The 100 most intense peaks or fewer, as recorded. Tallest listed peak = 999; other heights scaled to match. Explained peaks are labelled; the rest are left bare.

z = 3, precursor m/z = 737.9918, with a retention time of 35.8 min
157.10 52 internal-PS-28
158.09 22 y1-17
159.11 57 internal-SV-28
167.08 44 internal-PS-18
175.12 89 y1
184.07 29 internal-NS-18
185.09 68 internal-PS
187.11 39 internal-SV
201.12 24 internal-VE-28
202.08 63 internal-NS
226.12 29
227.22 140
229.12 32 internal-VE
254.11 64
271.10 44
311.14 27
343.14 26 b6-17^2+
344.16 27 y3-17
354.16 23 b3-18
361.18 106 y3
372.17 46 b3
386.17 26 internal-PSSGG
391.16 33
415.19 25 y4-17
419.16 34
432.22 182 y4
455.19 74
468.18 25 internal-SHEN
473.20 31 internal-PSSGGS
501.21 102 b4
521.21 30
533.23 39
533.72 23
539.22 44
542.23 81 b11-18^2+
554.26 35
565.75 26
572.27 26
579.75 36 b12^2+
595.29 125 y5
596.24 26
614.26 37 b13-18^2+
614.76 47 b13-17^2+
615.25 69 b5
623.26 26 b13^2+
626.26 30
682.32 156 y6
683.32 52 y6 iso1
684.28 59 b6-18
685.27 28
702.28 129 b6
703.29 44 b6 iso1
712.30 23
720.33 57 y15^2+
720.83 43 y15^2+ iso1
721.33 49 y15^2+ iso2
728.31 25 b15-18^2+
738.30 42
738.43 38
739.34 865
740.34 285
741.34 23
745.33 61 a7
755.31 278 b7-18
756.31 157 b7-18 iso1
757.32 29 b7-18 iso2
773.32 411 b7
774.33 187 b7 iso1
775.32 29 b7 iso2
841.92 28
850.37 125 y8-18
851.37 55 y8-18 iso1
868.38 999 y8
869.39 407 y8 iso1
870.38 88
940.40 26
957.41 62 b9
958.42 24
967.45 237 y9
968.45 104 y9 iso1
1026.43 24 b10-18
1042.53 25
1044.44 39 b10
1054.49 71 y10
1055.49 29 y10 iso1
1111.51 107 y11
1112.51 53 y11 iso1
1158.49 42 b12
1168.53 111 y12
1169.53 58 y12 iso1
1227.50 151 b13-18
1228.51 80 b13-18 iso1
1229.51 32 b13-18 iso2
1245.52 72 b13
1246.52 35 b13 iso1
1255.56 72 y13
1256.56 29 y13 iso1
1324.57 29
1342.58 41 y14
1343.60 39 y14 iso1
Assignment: FSHENSAPSSGGSVEGSYAGER - 99%
Modifications: none
Precursor error: +3.2 ppm
Bond coverage: 17 of 21
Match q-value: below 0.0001
Protein's organism: Danio rerio
Observed mass: 2210.954 Da
Order taken from the database: F1-H3, E15-G16, G20-E21

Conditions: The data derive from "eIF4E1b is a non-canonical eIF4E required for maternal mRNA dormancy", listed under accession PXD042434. Sample origin: Danio rerio. The protease used was trypsin. The peptide ions were fragmented by HCD.